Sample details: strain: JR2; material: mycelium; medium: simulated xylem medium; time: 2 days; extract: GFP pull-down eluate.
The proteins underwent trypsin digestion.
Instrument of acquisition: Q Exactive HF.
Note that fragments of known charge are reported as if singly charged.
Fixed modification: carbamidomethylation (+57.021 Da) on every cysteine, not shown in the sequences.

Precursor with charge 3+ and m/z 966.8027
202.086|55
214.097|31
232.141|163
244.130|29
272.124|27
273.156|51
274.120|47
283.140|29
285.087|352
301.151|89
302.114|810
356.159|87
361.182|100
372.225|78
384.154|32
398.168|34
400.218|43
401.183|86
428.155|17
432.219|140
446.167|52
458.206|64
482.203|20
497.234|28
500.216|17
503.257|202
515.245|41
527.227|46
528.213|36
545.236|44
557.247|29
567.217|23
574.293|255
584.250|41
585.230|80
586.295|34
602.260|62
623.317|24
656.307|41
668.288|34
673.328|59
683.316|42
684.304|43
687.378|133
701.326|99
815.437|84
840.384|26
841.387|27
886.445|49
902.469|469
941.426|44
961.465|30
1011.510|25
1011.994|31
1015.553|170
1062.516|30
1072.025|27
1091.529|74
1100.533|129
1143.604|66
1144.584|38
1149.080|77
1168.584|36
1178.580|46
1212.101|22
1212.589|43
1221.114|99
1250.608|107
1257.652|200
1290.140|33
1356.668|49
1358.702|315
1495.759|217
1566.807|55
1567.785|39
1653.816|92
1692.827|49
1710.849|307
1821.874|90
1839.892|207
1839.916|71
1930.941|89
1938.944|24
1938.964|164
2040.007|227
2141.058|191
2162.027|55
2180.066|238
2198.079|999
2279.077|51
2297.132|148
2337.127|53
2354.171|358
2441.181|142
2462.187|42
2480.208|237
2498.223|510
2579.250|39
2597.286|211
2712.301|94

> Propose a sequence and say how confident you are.
WDVGSGVGTTVEGSAHTNQISQLAAAEGR - 0.99

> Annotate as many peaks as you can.
232.141	y2 +GR
361.182	y3 +E
432.219	y4 +A
503.257	y5 +A
574.293	y6 +A
687.378	y7 +L
815.437	y8 +Q
902.469	y9 +S
1015.553	y10 +I
1143.604	y11 +Q
1257.652	y12 +N
1358.702	y13 +T
1495.759	y14 +H
1566.807	y15 +A
1653.816	y16 +S
1710.849	y17 +G
1839.892	y18 +E
1938.964	y19 +V
2040.007	y20 +T
2141.058	y21 +T
2198.079	y22 +G
2297.132	y23 +V
1149.080	y23²⁺
2354.171	y24 +G
2441.181	y25 +S
1221.114	y25²⁺
2498.223	y26 +G
2597.286	y27 +V
2712.301	y28 +D
1356.668	y28²⁺
302.114	b2 +WD
401.183	b3 +V
458.206	b4 +G
545.236	b5 +S
602.260	b6 +G
701.326	b7 +V
1692.827	y17-H2O
1821.874	y18-H2O
961.465	y19-NH3²⁺
1011.510	y20-H2O²⁺
1011.994	y20-NH3²⁺
1062.516	y21-NH3²⁺
2180.066	y22-H2O
2337.127	y24-NH3
1168.584	y24-H2O²⁺
1212.101	y25-H2O²⁺
1212.589	y25-NH3²⁺
2480.208	y26-H2O
1290.140	y27-H2O²⁺
527.227	b5-H2O
584.250	b6-H2O
683.316	b7-H2O
841.387	b9-H2O
274.120	a2
673.328	a7
244.130	internal VGS
272.124	internal DVG
301.151	internal VGSG
400.218	internal SQLA

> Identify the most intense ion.
You are looking at y22 at m/z 2198.079, which corresponds to the last 22 residues (GTTVEGSAHTNQISQLAAAEGR), charge 1+.

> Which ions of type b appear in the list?
b2, b3, b4, b5, b6 and b7.

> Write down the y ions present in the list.
y2, y3, y4, y5, y6, y7, y8, y9, y10, y11, y12, y13, y14, y15, y16, y17, y18, y19, y20, y21, y22, y23, y24, y25, y26, y27 and y28.